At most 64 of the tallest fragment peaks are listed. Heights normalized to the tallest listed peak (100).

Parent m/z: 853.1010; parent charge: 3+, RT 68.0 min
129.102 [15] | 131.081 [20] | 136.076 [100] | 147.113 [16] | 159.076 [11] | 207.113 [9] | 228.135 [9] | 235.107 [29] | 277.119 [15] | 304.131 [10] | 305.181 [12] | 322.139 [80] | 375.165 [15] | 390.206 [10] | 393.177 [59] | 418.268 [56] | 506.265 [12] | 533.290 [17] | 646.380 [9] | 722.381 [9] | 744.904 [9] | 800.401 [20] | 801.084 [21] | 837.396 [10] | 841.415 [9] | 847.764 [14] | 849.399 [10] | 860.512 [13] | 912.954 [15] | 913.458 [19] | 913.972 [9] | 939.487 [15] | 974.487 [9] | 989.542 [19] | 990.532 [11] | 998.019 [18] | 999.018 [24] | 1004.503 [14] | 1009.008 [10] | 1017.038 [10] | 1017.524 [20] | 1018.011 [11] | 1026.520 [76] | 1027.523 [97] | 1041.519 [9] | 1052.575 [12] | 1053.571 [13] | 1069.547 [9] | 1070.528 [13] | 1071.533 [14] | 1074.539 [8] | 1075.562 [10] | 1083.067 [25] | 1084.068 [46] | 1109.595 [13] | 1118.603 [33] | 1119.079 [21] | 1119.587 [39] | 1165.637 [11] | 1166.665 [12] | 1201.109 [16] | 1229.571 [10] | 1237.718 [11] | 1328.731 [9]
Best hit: no confident match

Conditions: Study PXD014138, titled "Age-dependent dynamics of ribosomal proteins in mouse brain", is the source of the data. The material is from Mus musculus. Conditions of this sample: strain: CD-1 IGS. The digesting enzyme was trypsin. Instrument for these spectra: Orbitrap Fusion.